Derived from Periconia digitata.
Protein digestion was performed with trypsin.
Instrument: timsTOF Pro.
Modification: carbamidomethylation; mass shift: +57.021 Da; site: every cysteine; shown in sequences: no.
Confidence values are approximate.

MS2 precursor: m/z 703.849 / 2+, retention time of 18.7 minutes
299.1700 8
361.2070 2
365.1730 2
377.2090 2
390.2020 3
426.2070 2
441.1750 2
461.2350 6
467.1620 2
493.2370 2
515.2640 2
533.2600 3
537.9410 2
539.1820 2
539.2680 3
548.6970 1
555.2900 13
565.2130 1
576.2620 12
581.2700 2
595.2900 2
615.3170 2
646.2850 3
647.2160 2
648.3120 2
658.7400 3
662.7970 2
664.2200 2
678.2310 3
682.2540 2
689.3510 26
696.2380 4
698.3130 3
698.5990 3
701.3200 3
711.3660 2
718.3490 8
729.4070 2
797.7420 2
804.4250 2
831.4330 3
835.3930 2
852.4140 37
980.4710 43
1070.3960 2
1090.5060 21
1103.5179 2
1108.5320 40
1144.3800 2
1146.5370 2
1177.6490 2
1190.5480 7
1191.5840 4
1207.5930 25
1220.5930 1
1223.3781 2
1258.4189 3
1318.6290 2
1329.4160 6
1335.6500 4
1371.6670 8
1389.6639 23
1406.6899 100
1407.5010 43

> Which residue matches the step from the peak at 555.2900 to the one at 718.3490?
Between the peaks lies a gap of 163.0590, matching tyrosine (Y), for which the residue mass is 163.0633.

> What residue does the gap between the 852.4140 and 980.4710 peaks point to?
Peak-to-peak difference 128.0570; matches glutamine (Q), residue mass 128.0586.

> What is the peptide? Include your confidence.
1. AQVQQYLDANTR, confident

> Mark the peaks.
b(3) 299.1700
y(3) 390.2020
y(4) 461.2350
b(5) 555.2900
y(5) 576.2620
y(10)-H2O 2+ 595.2900
y(6) 689.3510
b(6)-NH3 701.3200
b(6) 718.3490
b(7) 831.4330
y(7)-NH3 835.3930
y(7) 852.4140
y(8) 980.4710
y(9)-H2O 1090.5060
y(9) 1108.5320
y(10)-NH3 1190.5480
y(10) 1207.5930
y(11)-NH3 1318.6290
y(11) 1335.6500
precursor 1406.6899

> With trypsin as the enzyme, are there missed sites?
The peptide contains none.

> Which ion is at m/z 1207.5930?
The signal at m/z 1207.5930 corresponds to y(10), namely the last 10 residues (VQQYLDANTR), charge 1+.

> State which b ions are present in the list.
b3, b5, b6 and b7.

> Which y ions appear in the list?
y3, y4, y5, y6, y7, y8, y9, y10 and y11.